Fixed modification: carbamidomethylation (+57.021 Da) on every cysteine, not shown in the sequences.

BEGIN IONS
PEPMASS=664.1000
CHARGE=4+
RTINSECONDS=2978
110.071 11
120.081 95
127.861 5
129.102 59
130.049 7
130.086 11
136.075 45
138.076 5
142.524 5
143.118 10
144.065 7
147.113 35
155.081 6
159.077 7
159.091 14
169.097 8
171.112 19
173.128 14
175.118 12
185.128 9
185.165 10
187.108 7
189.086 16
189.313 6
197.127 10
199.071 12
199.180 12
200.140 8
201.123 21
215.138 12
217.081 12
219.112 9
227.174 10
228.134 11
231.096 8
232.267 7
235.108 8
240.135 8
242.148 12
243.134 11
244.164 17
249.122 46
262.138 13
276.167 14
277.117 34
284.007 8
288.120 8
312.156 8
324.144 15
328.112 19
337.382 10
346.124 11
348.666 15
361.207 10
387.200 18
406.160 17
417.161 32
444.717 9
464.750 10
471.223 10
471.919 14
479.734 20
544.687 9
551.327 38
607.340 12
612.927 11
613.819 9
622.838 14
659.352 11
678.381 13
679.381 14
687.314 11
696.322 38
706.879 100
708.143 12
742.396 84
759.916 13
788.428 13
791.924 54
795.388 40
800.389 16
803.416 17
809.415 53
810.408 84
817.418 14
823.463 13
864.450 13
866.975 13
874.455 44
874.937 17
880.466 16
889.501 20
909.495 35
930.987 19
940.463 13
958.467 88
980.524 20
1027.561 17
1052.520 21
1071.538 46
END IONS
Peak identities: 147.11 y1 +K; 262.14 y2 +D; 361.21 y3 +V; 889.50 y8; 622.84 y11 2+ +FAH; 706.88 y13 2+ +PA; 742.40 y14 2+ +A; 791.92 y15 2+ +V; 159.08 b2 +AS; 687.31 b6; 800.39 b7 +L; 958.47 b9 +SA; 479.73 b9 2+; 1071.54 b10 +L; 129.10 y1-H2O; 130.09 y1-NH3; 613.82 y11-H2O 2+; 940.46 b9-H2O; 471.22 b9-NH3 2+; 874.46 b17-NH3 2+; 240.14 internal-APA; 387.20 internal-APAF; 110.07 imm(H); 120.08 imm(F)
First choice: ASNREELSALVAPAFAHTSQVLVDK, 99%
Modifications: none; Precursor mass error: -6.1 ppm; Explained intensity: 39%; Bond coverage: 12 of 24; Taxon: Homo sapiens

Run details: Sample from Homo sapiens. These are HCD spectra.